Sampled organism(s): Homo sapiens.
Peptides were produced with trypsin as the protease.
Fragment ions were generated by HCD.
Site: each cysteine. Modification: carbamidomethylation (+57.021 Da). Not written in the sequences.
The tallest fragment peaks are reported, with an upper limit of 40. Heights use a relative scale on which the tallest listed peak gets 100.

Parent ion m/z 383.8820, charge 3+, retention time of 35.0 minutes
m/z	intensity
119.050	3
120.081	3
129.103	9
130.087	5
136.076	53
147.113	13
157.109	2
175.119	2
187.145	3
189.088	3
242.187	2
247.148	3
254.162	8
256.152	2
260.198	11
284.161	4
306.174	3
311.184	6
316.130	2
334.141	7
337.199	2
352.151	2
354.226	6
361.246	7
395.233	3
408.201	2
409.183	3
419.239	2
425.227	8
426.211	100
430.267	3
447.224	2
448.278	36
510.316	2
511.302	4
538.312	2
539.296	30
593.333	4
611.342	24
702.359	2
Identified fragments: 147.113 = y1; 260.198 = y2; 361.246 = y3; 448.278 = y4; 611.342 = y5; 306.174 = y5^2; 254.162 = b2; 311.184 = b3; 426.211 = b4; 539.296 = b5; 702.359 = b6; 129.103 = y1-H2O; 130.087 = y1-NH3; 242.187 = y2-H2O; 430.267 = y4-H2O; 593.333 = y5-H2O; 408.201 = b4-H2O; 409.183 = b4-NH3; 511.302 = a5; 189.088 = internal ST; 334.141 = internal YST-H2O; 352.151 = internal YST; 136.076 = imm Y
Top hit: RPGN[Deamidated]IYSTLK [99%]
Calculated mass: 1148.6190 Da | Explained intensity: 87% | Neutral mass: 1148.624 Da | Stretches of unproven order: R1-P2